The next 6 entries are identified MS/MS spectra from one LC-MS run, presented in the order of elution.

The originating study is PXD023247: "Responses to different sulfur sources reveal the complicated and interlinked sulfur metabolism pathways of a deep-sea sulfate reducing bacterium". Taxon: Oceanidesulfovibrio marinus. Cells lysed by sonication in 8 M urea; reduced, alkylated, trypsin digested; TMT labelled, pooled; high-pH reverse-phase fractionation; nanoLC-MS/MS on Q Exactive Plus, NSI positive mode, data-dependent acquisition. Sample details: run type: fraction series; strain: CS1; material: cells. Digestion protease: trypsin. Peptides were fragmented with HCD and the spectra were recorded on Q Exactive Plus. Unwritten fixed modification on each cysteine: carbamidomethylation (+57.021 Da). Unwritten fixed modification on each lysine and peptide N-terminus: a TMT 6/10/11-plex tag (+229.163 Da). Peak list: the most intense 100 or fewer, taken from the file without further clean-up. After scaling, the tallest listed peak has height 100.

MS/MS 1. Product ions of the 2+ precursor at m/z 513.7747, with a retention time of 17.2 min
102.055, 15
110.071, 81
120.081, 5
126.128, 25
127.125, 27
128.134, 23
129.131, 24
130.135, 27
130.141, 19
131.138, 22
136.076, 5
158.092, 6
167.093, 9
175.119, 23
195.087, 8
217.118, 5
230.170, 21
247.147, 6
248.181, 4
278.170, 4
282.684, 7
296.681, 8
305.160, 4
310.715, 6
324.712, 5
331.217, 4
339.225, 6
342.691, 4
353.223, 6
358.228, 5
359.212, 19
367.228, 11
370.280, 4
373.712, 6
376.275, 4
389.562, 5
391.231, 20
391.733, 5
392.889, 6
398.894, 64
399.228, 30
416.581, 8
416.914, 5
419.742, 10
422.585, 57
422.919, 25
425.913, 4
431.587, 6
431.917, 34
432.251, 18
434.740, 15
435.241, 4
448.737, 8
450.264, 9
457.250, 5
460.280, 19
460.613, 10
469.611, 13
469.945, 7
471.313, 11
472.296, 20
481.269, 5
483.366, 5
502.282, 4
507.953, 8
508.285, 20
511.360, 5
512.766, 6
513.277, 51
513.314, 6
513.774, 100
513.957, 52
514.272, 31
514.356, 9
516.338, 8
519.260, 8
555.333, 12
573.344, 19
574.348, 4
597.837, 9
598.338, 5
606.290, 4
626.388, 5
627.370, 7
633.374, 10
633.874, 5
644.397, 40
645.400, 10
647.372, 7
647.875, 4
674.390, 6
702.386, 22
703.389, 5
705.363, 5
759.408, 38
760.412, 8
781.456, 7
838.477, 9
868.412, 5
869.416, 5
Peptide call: SSDSVFR, probability 0.90
Error: +0.4 ppm
Bonds covered: 4 of 6
Residues whose order the peaks leave open: S1-D3
Fragment annotation: [(513.774, "parent(2+)"), (514.272, "parent(2+) 13C"), (127.125, "reporter"), (130.135, "reporter"), (126.128, "reporter"), (129.131, "reporter"), (128.134, "reporter"), (175.119, "y1"), (131.138, "reporter"), (230.170, "tag ion"), (508.285, "y4"), (130.141, "reporter"), (519.260, "b3"), (158.092, "y1-NH3"), (120.081, "imm. F"), (705.363, "b5"), (305.160, "y2-NH3"), (606.290, "b4")]

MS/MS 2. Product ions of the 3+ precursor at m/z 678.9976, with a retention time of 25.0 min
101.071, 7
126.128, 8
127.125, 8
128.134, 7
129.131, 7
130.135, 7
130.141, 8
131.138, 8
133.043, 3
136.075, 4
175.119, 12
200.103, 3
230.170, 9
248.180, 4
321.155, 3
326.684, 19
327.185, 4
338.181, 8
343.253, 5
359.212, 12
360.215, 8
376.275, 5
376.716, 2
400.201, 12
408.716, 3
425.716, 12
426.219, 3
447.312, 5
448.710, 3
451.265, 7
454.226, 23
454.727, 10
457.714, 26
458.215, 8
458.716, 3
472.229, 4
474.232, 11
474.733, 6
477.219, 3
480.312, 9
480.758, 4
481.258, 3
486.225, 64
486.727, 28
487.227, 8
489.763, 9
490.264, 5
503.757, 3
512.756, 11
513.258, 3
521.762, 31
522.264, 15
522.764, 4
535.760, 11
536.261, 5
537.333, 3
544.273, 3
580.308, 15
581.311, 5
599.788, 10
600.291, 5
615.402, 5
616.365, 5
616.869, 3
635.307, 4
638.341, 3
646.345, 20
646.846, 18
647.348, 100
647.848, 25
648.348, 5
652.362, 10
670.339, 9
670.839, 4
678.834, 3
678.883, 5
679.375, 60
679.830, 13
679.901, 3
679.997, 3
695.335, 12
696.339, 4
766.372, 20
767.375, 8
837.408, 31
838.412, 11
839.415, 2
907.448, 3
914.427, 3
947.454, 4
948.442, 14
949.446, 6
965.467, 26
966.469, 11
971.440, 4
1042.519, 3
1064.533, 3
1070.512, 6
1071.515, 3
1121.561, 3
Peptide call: LHGDM(ox)DGVQAADEIYR, probability 0.99
Error: +1.5 ppm
Bonds covered: 15 of 15
Residues whose order the peaks leave open: none
Fragment annotation: [(486.225, "b7(2+)"), (837.408, "y7"), (486.727, "b7(2+) 13C"), (457.714, "b6(2+)"), (965.467, "y8"), (766.372, "y6"), (326.684, "b4(2+)"), (580.308, "y4"), (948.442, "y8-NH3"), (695.335, "y5"), (175.119, "y1"), (400.201, "b5(2+)"), (838.412, "y7 13C"), (966.469, "y8 13C"), (474.232, "y8-H2O(2+)"), (535.760, "b8(2+)"), (599.788, "b9(2+)"), (652.362, "b4"), (230.170, "tag ion"), (480.312, "b2"), (767.375, "y6 13C"), (487.227, "b7(2+) 13C2"), (130.141, "reporter"), (458.215, "b6(2+) 13C"), (126.128, "reporter"), (338.181, "y2"), (127.125, "reporter"), (131.138, "reporter"), (129.131, "reporter"), (130.135, "reporter"), (101.071, "imm. Q"), (451.265, "y3"), (128.134, "reporter"), (1070.512, "b8"), (949.446, "y8-NH3 13C"), (474.733, "y8-H2O(2+) 13C"), (581.311, "y4 13C"), (536.261, "b8(2+) 13C"), (343.253, "b1"), (600.291, "b9(2+) 13C"), (327.185, "b4(2+) 13C"), (696.339, "y5 13C"), (971.440, "b7"), (136.075, "imm. Y"), (947.454, "y8-H2O"), (635.307, "b10(2+)"), (477.219, "b7-H2O(2+)"), (1064.533, "y9"), (458.716, "b6(2+) 13C2"), (321.155, "y2-NH3"), (1121.561, "y10"), (537.333, "b3"), (1042.519, "a8"), (1071.515, "b8 13C"), (907.448, "b7-CH4SO"), (200.103, "int(QA)"), (448.710, "b6-H2O(2+)"), (914.427, "b6"), (839.415, "y7 13C2")]

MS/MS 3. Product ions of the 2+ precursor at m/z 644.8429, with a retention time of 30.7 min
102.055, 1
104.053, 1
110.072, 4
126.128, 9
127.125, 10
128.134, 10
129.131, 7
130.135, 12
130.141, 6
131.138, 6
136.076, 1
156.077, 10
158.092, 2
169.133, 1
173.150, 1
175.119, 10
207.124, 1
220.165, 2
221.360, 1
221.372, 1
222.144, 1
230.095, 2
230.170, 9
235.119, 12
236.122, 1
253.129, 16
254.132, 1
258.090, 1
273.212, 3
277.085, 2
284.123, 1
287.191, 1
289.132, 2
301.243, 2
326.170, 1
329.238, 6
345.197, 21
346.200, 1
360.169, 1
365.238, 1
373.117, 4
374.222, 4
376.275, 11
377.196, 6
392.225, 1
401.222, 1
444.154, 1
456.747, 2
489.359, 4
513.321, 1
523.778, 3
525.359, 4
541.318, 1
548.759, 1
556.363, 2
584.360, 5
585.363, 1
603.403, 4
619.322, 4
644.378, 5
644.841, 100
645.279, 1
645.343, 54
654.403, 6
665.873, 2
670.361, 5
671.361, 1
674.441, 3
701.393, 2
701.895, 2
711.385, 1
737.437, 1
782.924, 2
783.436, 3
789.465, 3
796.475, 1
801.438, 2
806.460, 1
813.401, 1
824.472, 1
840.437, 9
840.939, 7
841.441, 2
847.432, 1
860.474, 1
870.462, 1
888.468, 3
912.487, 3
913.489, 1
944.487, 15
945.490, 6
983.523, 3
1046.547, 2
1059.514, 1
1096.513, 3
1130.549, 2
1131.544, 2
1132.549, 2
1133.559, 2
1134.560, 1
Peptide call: DPVEIEAMR, probability 0.99
Error: +1.3 ppm
Bonds covered: 8 of 8
Residues whose order the peaks leave open: none
Fragment annotation: [(644.841, "parent(2+)"), (645.343, "parent(2+) 13C"), (345.197, "b1"), (944.487, "y8"), (130.135, "reporter"), (128.134, "reporter"), (175.119, "y1"), (127.125, "reporter"), (230.170, "tag ion"), (126.128, "reporter"), (129.131, "reporter"), (131.138, "reporter"), (130.141, "reporter"), (945.490, "y8 13C"), (377.196, "y3"), (670.361, "b4"), (619.322, "y5"), (912.487, "b6"), (983.523, "b7"), (783.436, "b5"), (289.132, "y2-NH3"), (158.092, "y1-NH3"), (346.200, "b1 13C"), (102.055, "imm. E"), (326.170, "int(PVE)"), (541.318, "b3"), (671.361, "b4 13C"), (360.169, "y3-NH3"), (847.432, "y7"), (913.489, "b6 13C"), (104.053, "imm. M"), (513.321, "a3")]
Probably co-isolated: VPVEM(ox)SPCDANIK, charge 3, m/z 645.34; its peaks: y1 376.275, y2 489.359, b3 525.359, y3 603.403, b4 654.403, y4 674.441, y5 789.465, b5 801.438, b6 888.468, y7 1046.547

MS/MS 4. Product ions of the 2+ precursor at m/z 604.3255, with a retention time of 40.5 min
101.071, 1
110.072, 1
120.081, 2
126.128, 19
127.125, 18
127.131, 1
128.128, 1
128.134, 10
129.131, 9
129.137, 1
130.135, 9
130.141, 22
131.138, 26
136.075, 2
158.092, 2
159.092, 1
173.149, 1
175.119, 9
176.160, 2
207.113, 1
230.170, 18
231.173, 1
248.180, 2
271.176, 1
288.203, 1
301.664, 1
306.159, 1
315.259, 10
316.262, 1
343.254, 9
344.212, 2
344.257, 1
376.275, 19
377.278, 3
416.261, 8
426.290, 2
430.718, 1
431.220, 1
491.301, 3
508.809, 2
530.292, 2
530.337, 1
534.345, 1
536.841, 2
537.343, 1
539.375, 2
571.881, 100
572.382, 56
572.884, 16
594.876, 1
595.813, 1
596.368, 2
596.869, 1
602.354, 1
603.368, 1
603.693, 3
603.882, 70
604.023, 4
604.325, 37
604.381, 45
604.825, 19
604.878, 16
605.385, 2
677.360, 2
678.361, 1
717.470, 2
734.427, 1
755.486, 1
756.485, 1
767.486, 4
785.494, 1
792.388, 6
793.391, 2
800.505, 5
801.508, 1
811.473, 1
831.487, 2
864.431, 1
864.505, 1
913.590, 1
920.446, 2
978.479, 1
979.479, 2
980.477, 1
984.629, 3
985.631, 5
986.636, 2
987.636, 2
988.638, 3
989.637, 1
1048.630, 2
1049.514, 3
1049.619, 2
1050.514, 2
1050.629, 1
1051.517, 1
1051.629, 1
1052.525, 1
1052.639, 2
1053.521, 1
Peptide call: NWFDQLR, probability 0.90
Error: +1.3 ppm
Bonds covered: 6 of 6
Residues whose order the peaks leave open: none
Fragment annotation: [(604.325, "parent(2+)"), (131.138, "reporter"), (130.141, "reporter"), (126.128, "reporter"), (604.825, "parent(2+) 13C"), (127.125, "reporter"), (230.170, "tag ion"), (128.134, "reporter"), (175.119, "y1"), (130.135, "reporter"), (129.131, "reporter"), (416.261, "y3"), (792.388, "b4"), (120.081, "imm. F"), (158.092, "y1-NH3"), (920.446, "b5"), (344.212, "b1"), (793.391, "b4 13C"), (677.360, "b3"), (530.292, "b2"), (127.131, "reporter"), (128.128, "reporter"), (595.813, "parent-NH3(2+)"), (231.173, "tag ion 13C"), (159.092, "imm. W"), (288.203, "y2"), (864.431, "y6"), (678.361, "b3 13C"), (129.137, "reporter"), (101.071, "imm. Q"), (271.176, "y2-NH3")]

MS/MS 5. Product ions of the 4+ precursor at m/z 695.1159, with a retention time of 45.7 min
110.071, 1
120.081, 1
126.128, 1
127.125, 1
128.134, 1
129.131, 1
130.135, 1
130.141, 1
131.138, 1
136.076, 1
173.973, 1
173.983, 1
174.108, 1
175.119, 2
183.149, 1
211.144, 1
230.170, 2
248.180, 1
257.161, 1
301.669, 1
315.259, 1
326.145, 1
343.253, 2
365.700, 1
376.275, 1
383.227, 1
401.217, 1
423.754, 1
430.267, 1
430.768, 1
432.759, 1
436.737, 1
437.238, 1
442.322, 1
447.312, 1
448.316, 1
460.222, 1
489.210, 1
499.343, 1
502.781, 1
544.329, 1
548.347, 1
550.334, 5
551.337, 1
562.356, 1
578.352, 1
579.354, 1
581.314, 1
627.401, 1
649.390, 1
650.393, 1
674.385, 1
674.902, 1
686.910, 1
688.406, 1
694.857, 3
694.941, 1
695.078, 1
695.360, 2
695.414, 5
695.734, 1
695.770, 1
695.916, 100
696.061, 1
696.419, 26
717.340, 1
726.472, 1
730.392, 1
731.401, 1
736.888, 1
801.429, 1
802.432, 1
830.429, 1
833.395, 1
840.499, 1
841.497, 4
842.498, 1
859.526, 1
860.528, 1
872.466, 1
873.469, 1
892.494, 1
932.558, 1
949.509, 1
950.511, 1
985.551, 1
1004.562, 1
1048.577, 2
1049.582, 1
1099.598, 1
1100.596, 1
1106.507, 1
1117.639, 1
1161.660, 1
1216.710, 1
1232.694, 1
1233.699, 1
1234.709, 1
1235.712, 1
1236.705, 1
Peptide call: GSGIADAALNPNNYPSM(ox)PLAMAK, probability 0.99
Error: +1.8 ppm
Bonds covered: 11 of 22
Residues whose order the peaks leave open: G1-I4, A5-D6, P11-M17, P18-L19
Fragment annotation: [(230.170, "tag ion"), (128.134, "reporter"), (130.141, "reporter"), (126.128, "reporter"), (131.138, "reporter"), (649.390, "y4"), (127.125, "reporter"), (376.275, "y1"), (872.466, "b8"), (578.352, "y3"), (136.076, "imm. Y"), (130.135, "reporter"), (447.312, "y2"), (129.131, "reporter"), (730.392, "b6"), (859.526, "y6"), (1099.598, "b10"), (801.429, "b7"), (873.469, "b8 13C"), (985.551, "b9"), (579.354, "y3 13C"), (650.393, "y4 13C"), (430.267, "y6(2+)"), (544.329, "b4"), (860.528, "y6 13C"), (1100.596, "b10 13C"), (448.316, "y2 13C"), (430.768, "y6(2+) 13C"), (731.401, "b6 13C"), (802.432, "b7 13C")]
Probably co-isolated: LVGGAVDYLVR, charge 2, m/z 695.92; its peaks: y1 175.119, b2 442.322, b3 499.343, y4 550.334, b5 627.401, b6 726.472, b7 841.497, y9 949.509, b8 1004.562, y10 1048.577, b9 1117.639, b10 1216.710

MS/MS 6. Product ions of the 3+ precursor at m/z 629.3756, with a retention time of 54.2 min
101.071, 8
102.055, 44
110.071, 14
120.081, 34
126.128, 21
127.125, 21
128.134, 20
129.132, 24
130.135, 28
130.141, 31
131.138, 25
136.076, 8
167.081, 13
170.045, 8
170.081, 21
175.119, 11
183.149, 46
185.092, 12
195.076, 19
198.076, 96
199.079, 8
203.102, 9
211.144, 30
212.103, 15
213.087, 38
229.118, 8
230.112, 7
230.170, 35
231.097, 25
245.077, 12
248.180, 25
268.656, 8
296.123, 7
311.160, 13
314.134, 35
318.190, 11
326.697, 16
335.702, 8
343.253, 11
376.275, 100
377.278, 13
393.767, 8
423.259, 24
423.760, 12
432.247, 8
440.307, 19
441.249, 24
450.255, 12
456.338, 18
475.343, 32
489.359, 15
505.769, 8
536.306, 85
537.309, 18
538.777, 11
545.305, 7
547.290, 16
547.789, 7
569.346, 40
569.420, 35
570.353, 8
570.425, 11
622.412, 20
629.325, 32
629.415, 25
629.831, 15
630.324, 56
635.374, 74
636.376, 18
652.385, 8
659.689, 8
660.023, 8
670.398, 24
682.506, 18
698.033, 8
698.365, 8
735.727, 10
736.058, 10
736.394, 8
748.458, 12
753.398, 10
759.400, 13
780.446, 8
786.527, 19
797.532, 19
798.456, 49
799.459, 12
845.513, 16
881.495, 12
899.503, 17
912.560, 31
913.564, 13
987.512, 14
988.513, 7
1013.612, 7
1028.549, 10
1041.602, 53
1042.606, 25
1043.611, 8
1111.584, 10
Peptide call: ILILDDEPIVCK, probability 0.99
Error: +2.6 ppm
Bonds covered: 11 of 11
Residues whose order the peaks leave open: none
Fragment annotation: [(376.275, "y1"), (536.306, "y2"), (635.374, "y3"), (1041.602, "b7"), (102.055, "imm. E"), (569.420, "b3"), (230.170, "tag ion"), (130.141, "reporter"), (912.560, "b6"), (130.135, "reporter"), (1042.606, "b7 13C"), (131.138, "reporter"), (129.132, "reporter"), (423.259, "y5(2+)"), (126.128, "reporter"), (127.125, "reporter"), (128.134, "reporter"), (797.532, "b5"), (537.309, "y2 13C"), (456.338, "b2"), (636.376, "y3 13C"), (682.506, "b4"), (845.513, "y5"), (377.278, "y1 13C"), (913.564, "b6 13C"), (748.458, "y4"), (423.760, "y5(2+) 13C"), (343.253, "b1"), (570.425, "b3 13C"), (318.190, "y3(2+)"), (1043.611, "b7 13C2"), (268.656, "y2(2+)"), (1013.612, "a7")]